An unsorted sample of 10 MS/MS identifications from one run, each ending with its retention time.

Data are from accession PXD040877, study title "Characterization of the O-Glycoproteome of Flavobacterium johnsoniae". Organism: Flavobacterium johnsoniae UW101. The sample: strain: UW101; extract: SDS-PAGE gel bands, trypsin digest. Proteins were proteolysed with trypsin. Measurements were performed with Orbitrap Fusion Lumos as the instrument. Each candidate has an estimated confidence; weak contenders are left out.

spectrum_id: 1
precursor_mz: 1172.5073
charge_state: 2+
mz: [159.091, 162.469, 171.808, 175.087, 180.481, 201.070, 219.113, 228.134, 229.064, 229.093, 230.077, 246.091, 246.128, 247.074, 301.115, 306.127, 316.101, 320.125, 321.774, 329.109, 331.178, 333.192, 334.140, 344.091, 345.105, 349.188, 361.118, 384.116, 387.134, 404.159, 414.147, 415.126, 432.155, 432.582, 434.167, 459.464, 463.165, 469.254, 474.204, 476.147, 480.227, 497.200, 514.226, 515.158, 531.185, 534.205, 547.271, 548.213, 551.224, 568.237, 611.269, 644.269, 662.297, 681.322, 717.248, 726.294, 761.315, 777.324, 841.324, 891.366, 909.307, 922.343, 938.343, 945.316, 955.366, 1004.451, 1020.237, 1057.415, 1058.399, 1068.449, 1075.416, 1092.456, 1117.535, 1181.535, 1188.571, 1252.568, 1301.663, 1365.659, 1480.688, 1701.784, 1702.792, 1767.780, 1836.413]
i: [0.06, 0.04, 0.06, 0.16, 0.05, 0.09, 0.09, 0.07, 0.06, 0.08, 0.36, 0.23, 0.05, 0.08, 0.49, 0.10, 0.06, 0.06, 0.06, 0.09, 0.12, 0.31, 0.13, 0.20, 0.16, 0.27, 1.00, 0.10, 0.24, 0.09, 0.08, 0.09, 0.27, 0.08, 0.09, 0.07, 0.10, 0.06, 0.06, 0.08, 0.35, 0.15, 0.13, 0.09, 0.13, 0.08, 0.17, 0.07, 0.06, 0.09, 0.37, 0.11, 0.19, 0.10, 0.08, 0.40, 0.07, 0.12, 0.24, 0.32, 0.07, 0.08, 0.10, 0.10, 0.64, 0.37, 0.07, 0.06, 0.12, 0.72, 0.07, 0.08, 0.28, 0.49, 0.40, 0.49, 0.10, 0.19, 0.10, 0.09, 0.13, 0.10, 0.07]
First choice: MNDAFDGNNLALLNDDMM[Oxidation]WK (confidence 0.95)
Assigned peaks:
333.192 y2 +WK
480.227 y3 +M[Oxidation]
611.269 y4 +M
726.294 y5 +D
841.324 y6 +D
955.366 y7 +N
1068.449 y8 +L
1181.535 y9 +L
1252.568 y10 +A
1365.659 y11 +L
246.091 b2 +MN
361.118 b3 +D
432.155 b4 +A
547.271 y4-CH4SO
662.297 y5-CH4SO
777.324 y6-CH4SO
891.366 y7-CH4SO
938.343 y7-NH3
1004.451 y8-CH4SO
1117.535 y9-CH4SO
1188.571 y10-CH4SO
1301.663 y11-CH4SO
1701.784 y15-CH4SO
229.064 b2-NH3
344.091 b3-NH3
414.147 b4-H2O
415.126 b4-NH3
1075.416 b10-NH3
404.159 a4
219.113 int(AF)
228.134 int(NL)
229.093 int(NN)
230.077 int(ND)
247.074 int(DM)
301.115 int(NDA)
320.125 int(FDG)
334.140 int(DAF)
345.105 int(NDD)
434.167 int(FDGN)
476.147 int(NDDM)
159.091 imm(W)
1702.792 y15-CH4SO 13C
RT (min): 45.8

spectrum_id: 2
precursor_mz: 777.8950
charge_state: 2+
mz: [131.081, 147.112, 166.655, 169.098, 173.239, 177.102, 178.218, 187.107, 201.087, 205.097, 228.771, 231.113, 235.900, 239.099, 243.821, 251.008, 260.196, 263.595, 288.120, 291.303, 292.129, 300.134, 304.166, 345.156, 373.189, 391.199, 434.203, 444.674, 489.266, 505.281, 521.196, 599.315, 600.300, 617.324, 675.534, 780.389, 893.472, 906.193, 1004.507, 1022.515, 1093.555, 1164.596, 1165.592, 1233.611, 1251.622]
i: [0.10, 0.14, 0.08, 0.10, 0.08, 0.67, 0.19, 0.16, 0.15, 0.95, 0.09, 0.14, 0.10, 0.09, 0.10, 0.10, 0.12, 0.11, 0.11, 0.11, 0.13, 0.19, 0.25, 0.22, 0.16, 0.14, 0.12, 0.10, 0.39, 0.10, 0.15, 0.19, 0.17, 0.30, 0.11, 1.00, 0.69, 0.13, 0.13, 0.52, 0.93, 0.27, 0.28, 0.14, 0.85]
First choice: GFVSAAELYQNDLK (confidence 0.99)
Assigned peaks:
147.112 y1 +K
260.196 y2 +L
489.266 y4 +ND
617.324 y5 +Q
780.389 y6 +Y
893.472 y7 +L
1022.515 y8 +E
1093.555 y9 +A
1164.596 y10 +A
1251.622 y11 +S
205.097 b2 +GF
304.166 b3 +V
391.199 b4 +S
599.315 y5-H2O
600.300 y5-NH3
1004.507 y8-H2O
1233.611 y11-H2O
373.189 b4-H2O
177.102 a2
169.098 int(VS-H2O)
187.107 int(VS)
201.087 int(AE)
292.129 int(YQ)
521.196 int(YQND)
1165.592 y10 13C
RT (min): 37.1

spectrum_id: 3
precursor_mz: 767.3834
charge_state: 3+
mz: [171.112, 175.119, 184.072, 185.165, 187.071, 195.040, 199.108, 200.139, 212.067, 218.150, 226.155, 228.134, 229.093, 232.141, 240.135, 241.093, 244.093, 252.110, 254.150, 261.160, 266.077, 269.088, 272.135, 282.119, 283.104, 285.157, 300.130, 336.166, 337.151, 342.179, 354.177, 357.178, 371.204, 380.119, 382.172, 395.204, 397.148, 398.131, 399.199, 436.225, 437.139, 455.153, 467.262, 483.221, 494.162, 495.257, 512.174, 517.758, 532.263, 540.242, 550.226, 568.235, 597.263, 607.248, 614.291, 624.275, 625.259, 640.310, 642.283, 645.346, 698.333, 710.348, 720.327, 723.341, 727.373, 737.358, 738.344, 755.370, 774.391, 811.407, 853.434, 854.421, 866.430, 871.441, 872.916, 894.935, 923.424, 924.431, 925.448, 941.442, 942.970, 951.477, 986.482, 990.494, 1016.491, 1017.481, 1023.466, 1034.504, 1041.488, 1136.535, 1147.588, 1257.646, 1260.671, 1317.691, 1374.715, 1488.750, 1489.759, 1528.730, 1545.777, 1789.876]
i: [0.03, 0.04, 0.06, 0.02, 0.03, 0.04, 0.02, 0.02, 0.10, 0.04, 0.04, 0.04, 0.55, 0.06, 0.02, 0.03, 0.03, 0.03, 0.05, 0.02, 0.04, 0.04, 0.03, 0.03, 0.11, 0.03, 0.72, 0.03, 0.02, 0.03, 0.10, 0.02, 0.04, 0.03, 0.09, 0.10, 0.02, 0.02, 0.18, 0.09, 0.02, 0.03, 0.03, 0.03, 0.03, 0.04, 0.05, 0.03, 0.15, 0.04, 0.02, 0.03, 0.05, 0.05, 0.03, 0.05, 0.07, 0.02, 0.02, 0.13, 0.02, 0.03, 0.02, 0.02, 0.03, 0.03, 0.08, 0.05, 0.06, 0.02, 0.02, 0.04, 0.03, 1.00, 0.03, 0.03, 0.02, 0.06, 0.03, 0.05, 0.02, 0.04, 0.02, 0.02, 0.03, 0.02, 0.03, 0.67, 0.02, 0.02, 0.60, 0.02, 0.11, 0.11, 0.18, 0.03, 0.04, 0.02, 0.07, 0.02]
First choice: NNAVIGGEGNGGIIYPELHYGR (confidence 0.99)
Assigned peaks:
175.119 y1 +R
232.141 y2 +G
395.204 y3 +Y
532.263 y4 +H
645.346 y5 +L
774.391 y6 +E
871.441 y7 +P
436.225 y7^2+
1034.504 y8 +Y
517.758 y8^2+
1147.588 y9 +I
1260.671 y10 +I
1317.691 y11 +G
1374.715 y12 +G
1488.750 y13 +N
1545.777 y14 +G
866.430 y16^2+ +GE
894.935 y17^2+ +G
951.477 y18^2+ +I
229.093 b2 +NN
300.130 b3 +A
399.199 b4 +V
755.370 b8
853.434 y7-H2O
854.421 y7-NH3
1016.491 y8-H2O
1017.481 y8-NH3
942.970 y18-NH3^2+
212.067 b2-NH3
282.119 b3-H2O
283.104 b3-NH3
382.172 b4-NH3
495.257 b5-NH3
737.358 b8-H2O
738.344 b8-NH3
1136.535 b13-NH3
272.135 a3
371.204 a4
727.373 a8
171.112 int(AV)
187.071 int(GE)
228.134 int(IGG)
244.093 int(GGE)
285.157 int(NAV)
342.179 int(NGGI)
357.178 int(IGGE)
640.310 int(PELHY)
1489.759 y13 13C
RT (min): 35.6

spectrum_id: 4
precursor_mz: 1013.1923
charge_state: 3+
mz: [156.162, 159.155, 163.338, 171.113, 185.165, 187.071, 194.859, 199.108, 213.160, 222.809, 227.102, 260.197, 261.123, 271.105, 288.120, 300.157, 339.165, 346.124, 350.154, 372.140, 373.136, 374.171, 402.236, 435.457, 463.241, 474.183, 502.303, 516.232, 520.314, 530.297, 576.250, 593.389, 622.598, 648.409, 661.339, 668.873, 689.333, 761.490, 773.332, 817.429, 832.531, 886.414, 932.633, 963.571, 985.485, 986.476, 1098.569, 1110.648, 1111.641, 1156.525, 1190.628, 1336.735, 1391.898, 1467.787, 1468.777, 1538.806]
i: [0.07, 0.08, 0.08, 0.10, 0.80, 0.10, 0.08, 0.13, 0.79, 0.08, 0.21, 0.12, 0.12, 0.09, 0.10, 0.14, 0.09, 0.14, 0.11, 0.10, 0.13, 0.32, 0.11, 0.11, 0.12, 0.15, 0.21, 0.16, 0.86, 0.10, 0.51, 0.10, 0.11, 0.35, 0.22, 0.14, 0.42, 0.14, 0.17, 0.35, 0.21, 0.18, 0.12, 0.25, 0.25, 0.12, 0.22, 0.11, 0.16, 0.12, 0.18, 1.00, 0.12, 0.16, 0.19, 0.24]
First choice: LVLGETDEQINSSIAMPEFMALKPYIK (confidence 0.99)
Assigned peaks:
260.197 y2 +IK
520.314 y4 +PY
648.409 y5 +K
761.490 y6 +L
832.531 y7 +A
963.571 y8 +M
1110.648 y9 +F
1336.735 y11 +PE
668.873 y11^2+
1467.787 y12 +M
1538.806 y13 +A
213.160 b2 +LV
985.485 b9
1098.569 b10 +I
502.303 y4-H2O
185.165 a2
171.113 int(LG)
187.071 int(GE)
199.108 int(PE-CO)
227.102 int(PE)
261.123 int(PY)
288.120 int(GET)
300.157 int(LGE)
346.124 int(ETD)
350.154 int(FMA)
373.136 int(DEQ)
374.171 int(PEF)
463.241 int(FMAL)
474.183 int(TDEQ)
576.250 int(PEFMA)
689.333 int(PEFMAL)
RT (min): 46.4

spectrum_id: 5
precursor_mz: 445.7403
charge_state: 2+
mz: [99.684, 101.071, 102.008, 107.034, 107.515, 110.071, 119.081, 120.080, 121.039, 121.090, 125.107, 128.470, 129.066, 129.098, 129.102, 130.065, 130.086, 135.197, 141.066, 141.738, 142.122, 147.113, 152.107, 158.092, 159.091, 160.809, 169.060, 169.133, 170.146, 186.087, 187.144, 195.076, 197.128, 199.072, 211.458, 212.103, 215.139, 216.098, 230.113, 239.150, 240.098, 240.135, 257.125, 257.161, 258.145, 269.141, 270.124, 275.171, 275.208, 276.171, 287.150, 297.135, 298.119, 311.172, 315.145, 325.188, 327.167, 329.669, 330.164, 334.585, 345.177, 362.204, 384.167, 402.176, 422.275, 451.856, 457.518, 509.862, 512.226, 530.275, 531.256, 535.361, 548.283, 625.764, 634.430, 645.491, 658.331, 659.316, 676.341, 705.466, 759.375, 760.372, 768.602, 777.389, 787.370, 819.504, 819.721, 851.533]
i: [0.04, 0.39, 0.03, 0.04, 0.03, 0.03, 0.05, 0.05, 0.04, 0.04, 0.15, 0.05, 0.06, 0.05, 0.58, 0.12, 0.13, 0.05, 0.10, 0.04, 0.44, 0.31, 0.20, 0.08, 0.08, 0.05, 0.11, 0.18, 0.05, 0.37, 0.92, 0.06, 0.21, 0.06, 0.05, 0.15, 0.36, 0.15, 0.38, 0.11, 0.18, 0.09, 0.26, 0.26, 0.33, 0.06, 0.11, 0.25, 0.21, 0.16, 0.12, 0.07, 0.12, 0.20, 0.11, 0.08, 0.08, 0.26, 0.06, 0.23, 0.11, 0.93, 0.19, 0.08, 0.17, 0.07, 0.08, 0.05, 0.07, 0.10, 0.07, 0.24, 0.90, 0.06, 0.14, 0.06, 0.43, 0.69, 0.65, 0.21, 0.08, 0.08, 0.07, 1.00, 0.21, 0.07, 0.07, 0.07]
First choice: LTQWSQK (confidence 0.99)
Assigned peaks:
147.113 y1 +K
275.171 y2 +Q
362.204 y3 +S
548.283 y4 +W
676.341 y5 +Q
777.389 y6 +T
215.139 b2 +LT
129.102 y1-H2O
130.086 y1-NH3
257.161 y2-H2O
258.145 y2-NH3
345.177 y3-NH3
530.275 y4-H2O
531.256 y4-NH3
658.331 y5-H2O
659.316 y5-NH3
329.669 y5-H2O^2+
330.164 y5-NH3^2+
759.375 y6-H2O
197.128 b2-H2O
325.188 b3-H2O
187.144 a2
212.103 int(TQ-H2O)
216.098 int(SQ)
230.113 int(TQ)
287.150 int(QW-CO)
315.145 int(QW)
384.167 int(QWS-H2O)
402.176 int(QWS)
101.071 imm(Q)
159.091 imm(W)
RT (min): 21.2

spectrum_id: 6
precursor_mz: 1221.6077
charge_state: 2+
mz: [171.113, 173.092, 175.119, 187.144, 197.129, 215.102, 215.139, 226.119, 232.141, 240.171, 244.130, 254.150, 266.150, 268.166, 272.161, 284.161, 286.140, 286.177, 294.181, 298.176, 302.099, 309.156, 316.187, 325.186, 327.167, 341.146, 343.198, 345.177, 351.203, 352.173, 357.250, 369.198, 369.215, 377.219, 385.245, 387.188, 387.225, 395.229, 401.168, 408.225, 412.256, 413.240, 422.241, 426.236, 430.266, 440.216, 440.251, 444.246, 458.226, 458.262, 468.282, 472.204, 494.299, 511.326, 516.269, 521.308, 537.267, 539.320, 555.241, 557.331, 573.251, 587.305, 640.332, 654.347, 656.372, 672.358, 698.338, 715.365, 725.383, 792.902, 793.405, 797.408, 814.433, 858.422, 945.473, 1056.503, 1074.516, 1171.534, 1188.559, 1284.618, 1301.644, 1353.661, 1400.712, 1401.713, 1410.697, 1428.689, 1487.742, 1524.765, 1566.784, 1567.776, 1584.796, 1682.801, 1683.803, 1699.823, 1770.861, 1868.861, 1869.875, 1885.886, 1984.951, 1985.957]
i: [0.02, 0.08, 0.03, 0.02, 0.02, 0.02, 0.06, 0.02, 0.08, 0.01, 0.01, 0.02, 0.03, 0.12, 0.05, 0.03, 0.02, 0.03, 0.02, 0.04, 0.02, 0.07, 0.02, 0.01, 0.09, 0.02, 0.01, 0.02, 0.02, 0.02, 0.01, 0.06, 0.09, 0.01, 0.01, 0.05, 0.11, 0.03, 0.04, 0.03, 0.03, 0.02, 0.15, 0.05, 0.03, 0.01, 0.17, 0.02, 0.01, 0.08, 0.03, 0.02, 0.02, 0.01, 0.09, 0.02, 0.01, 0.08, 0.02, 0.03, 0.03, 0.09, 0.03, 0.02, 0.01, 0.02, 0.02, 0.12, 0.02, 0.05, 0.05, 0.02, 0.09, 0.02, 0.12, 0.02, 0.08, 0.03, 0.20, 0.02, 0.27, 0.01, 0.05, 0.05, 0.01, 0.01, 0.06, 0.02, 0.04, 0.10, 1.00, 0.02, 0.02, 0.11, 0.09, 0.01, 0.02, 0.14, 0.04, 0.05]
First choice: ATITAVDADPSVLNEMVQAFHGR (confidence 0.99)
Assigned peaks:
175.119 y1 +R
232.141 y2 +G
369.198 y3 +H
516.269 y4 +F
587.305 y5 +A
715.365 y6 +Q
814.433 y7 +V
945.473 y8 +M
1074.516 y9 +E
1188.559 y10 +N
1301.644 y11 +L
1400.712 y12 +V
1487.742 y13 +S
1584.796 y14 +P
792.902 y14^2+
1699.823 y15 +D
1770.861 y16 +A
1885.886 y17 +D
1984.951 y18 +V
173.092 b2 +AT
286.177 b3 +I
387.225 b4 +T
458.262 b5 +A
557.331 b6 +V
672.358 b7 +D
858.422 b9 +AD
352.173 y3-NH3
698.338 y6-NH3
797.408 y7-NH3
1056.503 y9-H2O
1171.534 y10-NH3
1284.618 y11-NH3
1566.784 y14-H2O
1567.776 y14-NH3
1682.801 y15-NH3
1868.861 y17-NH3
268.166 b3-H2O
369.215 b4-H2O
440.251 b5-H2O
539.320 b6-H2O
654.347 b7-H2O
725.383 b8-H2O
430.266 a5
171.113 int(AV)
187.144 int(TI-CO)
197.129 int(TI-H2O)
215.102 int(VD)
215.139 int(TI)
254.150 int(TAV-H2O)
266.150 int(PSV-H2O)
272.161 int(TAV)
284.161 int(PSV)
286.140 int(AVD)
298.176 int(TIT-H2O)
302.099 int(DAD)
316.187 int(TIT)
385.245 int(ITAV)
387.188 int(TAVD)
401.168 int(VDAD)
640.332 int(PSVLNE)
793.405 y14^2+ 13C
1401.713 y12 13C
1683.803 y15-NH3 13C
1869.875 y17-NH3 13C
1985.957 y18 13C
RT (min): 45.1

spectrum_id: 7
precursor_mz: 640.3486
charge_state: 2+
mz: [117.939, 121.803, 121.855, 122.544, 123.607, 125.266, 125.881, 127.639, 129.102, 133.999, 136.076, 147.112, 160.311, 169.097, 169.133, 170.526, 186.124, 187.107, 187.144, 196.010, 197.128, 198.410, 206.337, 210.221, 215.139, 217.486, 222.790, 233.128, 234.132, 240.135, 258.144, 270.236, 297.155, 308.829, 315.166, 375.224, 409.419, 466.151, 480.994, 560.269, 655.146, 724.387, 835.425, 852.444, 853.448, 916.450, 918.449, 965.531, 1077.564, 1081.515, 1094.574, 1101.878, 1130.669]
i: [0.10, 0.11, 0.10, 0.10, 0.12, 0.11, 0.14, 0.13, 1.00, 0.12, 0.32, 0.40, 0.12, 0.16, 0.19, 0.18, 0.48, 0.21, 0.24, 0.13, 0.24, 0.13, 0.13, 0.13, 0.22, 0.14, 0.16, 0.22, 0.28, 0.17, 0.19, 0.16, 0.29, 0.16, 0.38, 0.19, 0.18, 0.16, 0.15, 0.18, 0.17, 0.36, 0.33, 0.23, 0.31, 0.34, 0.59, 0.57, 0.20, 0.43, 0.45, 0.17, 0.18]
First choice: GKEIQFTTVEK (confidence 0.99)
Assigned peaks:
147.112 y1 +K
375.224 y3 +VE
724.387 y6 +FTT
852.444 y7 +Q
965.531 y8 +I
1094.574 y9 +E
186.124 b2 +GK
315.166 b3 +E
129.102 y1-H2O
258.144 y2-H2O
835.425 y7-NH3
169.097 b2-NH3
297.155 b3-H2O
RT (min): 23.8

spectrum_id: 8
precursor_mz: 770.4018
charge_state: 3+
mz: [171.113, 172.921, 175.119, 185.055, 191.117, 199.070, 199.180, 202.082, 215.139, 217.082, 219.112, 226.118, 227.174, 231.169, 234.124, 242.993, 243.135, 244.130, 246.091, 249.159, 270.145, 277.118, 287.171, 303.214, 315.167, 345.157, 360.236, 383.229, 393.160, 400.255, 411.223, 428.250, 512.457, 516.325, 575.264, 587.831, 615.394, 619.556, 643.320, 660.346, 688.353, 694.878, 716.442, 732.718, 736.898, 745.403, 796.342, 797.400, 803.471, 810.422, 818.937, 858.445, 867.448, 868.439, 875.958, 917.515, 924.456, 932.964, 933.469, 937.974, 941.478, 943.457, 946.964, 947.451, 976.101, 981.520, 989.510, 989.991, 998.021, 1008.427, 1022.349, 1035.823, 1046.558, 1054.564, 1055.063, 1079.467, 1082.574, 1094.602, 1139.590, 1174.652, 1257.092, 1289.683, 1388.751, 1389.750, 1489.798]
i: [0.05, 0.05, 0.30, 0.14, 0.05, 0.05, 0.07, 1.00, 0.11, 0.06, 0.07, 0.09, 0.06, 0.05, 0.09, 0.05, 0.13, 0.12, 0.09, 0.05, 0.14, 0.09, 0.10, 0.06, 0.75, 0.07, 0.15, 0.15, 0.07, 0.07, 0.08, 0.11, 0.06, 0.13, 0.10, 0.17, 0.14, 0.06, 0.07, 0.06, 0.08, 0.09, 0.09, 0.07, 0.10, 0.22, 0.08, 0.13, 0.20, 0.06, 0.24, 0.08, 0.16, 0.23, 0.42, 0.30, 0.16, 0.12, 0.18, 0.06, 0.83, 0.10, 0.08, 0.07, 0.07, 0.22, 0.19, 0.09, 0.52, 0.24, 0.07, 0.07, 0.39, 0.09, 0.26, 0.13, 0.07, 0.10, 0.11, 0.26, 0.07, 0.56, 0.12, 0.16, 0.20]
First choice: SNLLMNFTVDKENSTVNVKR (confidence 0.99)
Assigned peaks:
175.119 y1 +R
303.214 y2 +K
516.325 y4 +NV
615.394 y5 +V
716.442 y6 +T
803.471 y7 +S
917.515 y8 +N
1046.558 y9 +E
1174.652 y10 +K
587.831 y10^2+
1289.683 y11 +D
1388.751 y12 +V
694.878 y12^2+
1489.798 y13 +T
745.403 y13^2+
818.937 y14^2+ +F
875.958 y15^2+ +N
941.478 y16^2+ +M
998.021 y17^2+ +L
1054.564 y18^2+ +L
202.082 b2 +SN
315.167 b3 +L
428.250 b4 +L
810.422 y14-NH3^2+
867.448 y15-NH3^2+
932.964 y16-NH3^2+
989.510 y17-NH3^2+
185.055 b2-NH3
411.223 b4-NH3
287.171 a3
400.255 a4
199.180 int(LL-CO)
227.174 int(LL)
244.130 int(DK)
246.091 int(MN)
393.160 int(MNF)
933.469 y16-NH3^2+ 13C
1389.750 y12 13C
RT (min): 32.1

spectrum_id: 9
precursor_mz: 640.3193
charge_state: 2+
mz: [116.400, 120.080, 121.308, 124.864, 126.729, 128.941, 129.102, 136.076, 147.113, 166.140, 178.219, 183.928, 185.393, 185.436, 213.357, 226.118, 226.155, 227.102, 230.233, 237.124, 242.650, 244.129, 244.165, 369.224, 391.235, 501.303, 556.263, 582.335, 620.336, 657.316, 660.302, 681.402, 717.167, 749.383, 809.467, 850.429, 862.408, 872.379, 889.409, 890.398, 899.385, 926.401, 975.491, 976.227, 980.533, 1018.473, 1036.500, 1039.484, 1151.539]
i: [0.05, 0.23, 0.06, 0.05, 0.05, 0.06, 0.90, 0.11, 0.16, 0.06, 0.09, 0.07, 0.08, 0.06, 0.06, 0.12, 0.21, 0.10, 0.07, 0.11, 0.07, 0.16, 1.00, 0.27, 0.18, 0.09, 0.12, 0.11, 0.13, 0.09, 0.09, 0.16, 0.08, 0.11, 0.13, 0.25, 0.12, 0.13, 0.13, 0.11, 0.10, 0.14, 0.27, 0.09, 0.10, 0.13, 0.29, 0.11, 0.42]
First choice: KDWTEQTFPK (confidence 0.99)
Assigned peaks:
147.113 y1 +K
244.165 y2 +P
391.235 y3 +F
620.336 y5 +QT
749.383 y6 +E
850.429 y7 +T
1036.500 y8 +W
1151.539 y9 +D
244.129 b2 +KD
660.302 b5 +WTE
889.409 b7 +QT
129.102 y1-H2O
226.155 y2-H2O
226.118 b2-H2O
227.102 b2-NH3
872.379 b7-NH3
1018.473 b8-H2O
120.080 imm(F)
RT (min): 25.7

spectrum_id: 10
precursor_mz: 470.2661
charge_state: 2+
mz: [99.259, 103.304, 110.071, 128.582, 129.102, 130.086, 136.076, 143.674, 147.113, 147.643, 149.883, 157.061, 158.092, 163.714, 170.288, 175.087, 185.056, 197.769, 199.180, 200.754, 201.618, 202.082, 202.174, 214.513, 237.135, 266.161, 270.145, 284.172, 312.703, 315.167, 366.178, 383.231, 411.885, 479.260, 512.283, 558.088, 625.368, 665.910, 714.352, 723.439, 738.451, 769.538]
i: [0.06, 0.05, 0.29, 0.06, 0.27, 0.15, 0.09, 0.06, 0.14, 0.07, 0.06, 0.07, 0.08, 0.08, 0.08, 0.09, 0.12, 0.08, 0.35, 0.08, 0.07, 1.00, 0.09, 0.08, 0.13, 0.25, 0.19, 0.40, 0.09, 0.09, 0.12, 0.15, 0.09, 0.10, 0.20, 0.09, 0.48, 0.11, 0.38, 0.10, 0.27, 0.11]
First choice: SNLLEVHK (confidence 0.99)
Assigned peaks:
147.113 y1 +K
284.172 y2 +H
512.283 y4 +EV
625.368 y5 +L
738.451 y6 +L
202.082 b2 +SN
315.167 b3 +L
129.102 y1-H2O
130.086 y1-NH3
266.161 y2-H2O
185.056 b2-NH3
237.135 int(VH)
366.178 int(EVH)
479.260 int(LEVH)
110.071 imm(H)
RT (min): 22.3